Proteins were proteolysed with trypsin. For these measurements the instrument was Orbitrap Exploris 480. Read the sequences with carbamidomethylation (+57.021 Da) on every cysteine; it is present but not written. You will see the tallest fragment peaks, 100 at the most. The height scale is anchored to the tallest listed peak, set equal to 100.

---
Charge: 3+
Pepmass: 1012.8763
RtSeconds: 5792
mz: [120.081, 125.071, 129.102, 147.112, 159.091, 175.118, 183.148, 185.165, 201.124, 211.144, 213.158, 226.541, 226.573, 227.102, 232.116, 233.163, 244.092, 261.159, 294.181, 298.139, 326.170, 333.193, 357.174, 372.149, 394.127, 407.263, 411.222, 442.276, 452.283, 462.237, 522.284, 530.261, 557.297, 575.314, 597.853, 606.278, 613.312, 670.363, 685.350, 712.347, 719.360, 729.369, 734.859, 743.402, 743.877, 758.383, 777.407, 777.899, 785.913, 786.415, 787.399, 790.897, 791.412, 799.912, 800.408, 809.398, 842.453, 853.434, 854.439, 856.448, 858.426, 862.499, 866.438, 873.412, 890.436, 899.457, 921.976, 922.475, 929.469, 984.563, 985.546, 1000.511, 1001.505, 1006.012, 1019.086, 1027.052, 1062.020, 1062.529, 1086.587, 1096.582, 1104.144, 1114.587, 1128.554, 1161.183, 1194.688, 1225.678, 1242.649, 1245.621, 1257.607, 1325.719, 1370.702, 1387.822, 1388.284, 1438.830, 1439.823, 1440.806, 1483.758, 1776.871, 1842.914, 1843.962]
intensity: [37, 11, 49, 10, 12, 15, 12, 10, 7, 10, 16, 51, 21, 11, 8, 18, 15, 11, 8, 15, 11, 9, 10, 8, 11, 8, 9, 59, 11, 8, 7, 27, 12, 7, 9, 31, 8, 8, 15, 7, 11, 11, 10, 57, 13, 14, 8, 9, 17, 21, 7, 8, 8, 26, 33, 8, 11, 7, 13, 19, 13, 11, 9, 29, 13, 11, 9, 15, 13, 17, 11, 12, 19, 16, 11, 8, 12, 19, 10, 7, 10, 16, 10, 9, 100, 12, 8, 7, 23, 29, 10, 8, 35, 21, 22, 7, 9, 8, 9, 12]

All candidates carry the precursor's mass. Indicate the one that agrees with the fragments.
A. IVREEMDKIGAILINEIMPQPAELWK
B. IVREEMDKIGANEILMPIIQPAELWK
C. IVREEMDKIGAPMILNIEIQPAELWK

It is B, IVREEMDKIGANEILMPIIQPAELWK. Matches (b and y ions) = 10 for A, 20 for B and 14 for C.

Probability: 0.99
Assigned peaks:
ion	m/z
y1-H2O	129.102
y1	147.112
W immonium	159.091
a2	185.165
b2	213.158
int PAE	298.139
y2	333.193
int NEI	357.174
int GANE	372.149
int PAEL	411.222
int PIIQ	452.283
y4-H2O	557.297
y4	575.314
y10 2+	597.853
b11-NH3 2+	613.312
b13-NH3 2+	734.859
y6	743.402
b6	758.383
b14-H2O 2+	790.897
b14-NH3 2+	791.412
b14 2+	799.912
b14 2+ isotope	800.408
y7-NH3	854.439
b15 2+	856.448
b7	873.412
b16 2+	921.976
b16 2+ isotope	922.475
y8	984.563
b8	1001.505
b18 2+	1027.052
b9-H2O	1096.582
b9	1114.587
y10	1194.688
b11	1242.649
y11	1325.719
y12	1438.830
y12 isotope	1439.823
b16	1842.914